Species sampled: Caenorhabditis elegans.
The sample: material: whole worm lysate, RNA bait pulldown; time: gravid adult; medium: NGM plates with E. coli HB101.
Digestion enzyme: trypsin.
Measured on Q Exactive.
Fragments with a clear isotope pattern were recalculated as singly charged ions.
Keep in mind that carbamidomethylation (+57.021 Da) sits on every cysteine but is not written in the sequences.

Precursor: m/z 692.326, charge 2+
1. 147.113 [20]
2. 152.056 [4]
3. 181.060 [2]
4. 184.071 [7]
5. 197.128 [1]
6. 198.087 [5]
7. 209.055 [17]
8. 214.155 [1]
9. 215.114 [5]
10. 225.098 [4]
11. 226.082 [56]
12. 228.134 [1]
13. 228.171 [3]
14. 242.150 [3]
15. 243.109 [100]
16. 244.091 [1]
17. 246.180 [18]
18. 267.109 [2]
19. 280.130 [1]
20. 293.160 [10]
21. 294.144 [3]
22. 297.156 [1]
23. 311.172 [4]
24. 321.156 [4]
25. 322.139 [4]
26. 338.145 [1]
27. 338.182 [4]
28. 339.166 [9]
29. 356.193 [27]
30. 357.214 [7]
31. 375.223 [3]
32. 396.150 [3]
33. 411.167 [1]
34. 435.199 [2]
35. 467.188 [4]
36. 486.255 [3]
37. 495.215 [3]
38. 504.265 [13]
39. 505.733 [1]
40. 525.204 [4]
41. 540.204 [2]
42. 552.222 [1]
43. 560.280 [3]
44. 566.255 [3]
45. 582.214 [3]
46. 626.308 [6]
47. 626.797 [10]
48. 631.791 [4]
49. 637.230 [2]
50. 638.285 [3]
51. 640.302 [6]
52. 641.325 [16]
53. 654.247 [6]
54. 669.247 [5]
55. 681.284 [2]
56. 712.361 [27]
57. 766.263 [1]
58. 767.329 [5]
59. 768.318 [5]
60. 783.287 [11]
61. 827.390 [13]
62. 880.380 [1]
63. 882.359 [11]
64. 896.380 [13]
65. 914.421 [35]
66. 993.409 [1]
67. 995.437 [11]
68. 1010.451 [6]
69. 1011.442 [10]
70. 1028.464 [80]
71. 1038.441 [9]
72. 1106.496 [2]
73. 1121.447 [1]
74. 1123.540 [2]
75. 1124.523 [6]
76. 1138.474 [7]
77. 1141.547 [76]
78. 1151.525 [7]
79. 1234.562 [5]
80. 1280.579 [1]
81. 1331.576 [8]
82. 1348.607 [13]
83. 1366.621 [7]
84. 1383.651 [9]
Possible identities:
  NQLNSDAHEEVK, probability 99%
Modified residues: none; Monoisotopic mass: 1382.6426 Da; Bond coverage: 10 of 11; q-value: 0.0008; Species: Caenorhabditis elegans; Termini: one end was not made by the enzyme; Order taken from the database: N1-Q2
Peak identities: 147.11: y1 | 214.16: int QL-CO | 215.11: a2 | 225.10: b2-H2O | 226.08: b2-NH3 | 228.13: int LN | 228.17: y2-H2O | 242.15: int QL | 243.11: b2 | 246.18: y2 | 267.11: int HE | 338.15: int AHE | 338.18: b3-H2O | 339.17: b3-NH3 | 356.19: b3 | 357.21: y3-H2O | 375.22: y3 | 396.15: int HEE | 467.19: int AHEE | 486.26: y4-H2O | 504.27: y4 | 505.73: y9-H2O++ | 626.80: y11-NH3++ | 641.33: y5 | 712.36: y6 | 827.39: y7 | 914.42: y8 | 1010.45: y9-H2O | 1011.44: y9-NH3 | 1028.46: y9 | 1121.45: b10-NH3 | 1123.54: y10-H2O | 1124.52: y10-NH3 | 1138.47: b10 | 1141.55: y10 | 1383.65: p